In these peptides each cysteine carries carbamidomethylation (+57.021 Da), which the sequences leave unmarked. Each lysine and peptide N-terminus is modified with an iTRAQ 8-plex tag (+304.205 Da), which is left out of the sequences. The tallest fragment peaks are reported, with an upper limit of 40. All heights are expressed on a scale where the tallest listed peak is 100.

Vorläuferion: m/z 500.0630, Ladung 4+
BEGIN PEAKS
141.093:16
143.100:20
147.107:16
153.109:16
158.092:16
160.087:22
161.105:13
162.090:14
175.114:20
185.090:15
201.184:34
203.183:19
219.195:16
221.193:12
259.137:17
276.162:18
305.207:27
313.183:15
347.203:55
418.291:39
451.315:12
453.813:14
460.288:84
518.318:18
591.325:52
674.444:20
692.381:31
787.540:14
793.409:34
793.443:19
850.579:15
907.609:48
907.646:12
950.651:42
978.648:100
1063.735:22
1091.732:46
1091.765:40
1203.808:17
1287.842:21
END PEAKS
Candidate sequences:
#1 LKGAILTTMLATR | 99%
Modifications: only the fixed ones | Chemical formula: C75[13C]14H161N23[15N]2O23S | Calculated mass: 1996.2328 Da | Precursor mass error: -5.0 ppm | Share of listed intensity explained: 61% | Backbone bonds with an ion: 11 of 12 | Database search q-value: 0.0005 | Observed mass: 1996.223 Da | Stretches of unproven order: T12-R13
Explained peaks:
| m/z | ion |
|---|---|
| 978.648 | b(4)+ |
| 460.288 | y(4)+ |
| 347.203 | y(3)+ |
| 591.325 | y(5)+ |
| 907.609 | b(3)+ |
| 1091.732 | b(5)+ |
| 950.651 | a(4)+ |
| 418.291 | b(1)+ |
| 793.409 | y(7)+ |
| 692.381 | y(6)+ |
| 1063.735 | a(5)+ |
| 1287.842 | b(7)-H2O+ |
| 674.444 | int(KGAI) |
| 276.162 | y(2)+ |
| 259.137 | y(2)-NH3+ |
| 158.092 | y(1)-NH3+ |
| 850.579 | b(2)+ |

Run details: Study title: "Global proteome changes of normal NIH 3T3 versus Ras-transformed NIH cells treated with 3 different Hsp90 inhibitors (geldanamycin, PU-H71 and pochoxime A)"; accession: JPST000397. Sample source (organism): Mus musculus. Digestion enzyme: trypsin. These spectra were measured on TripleTOF 5600.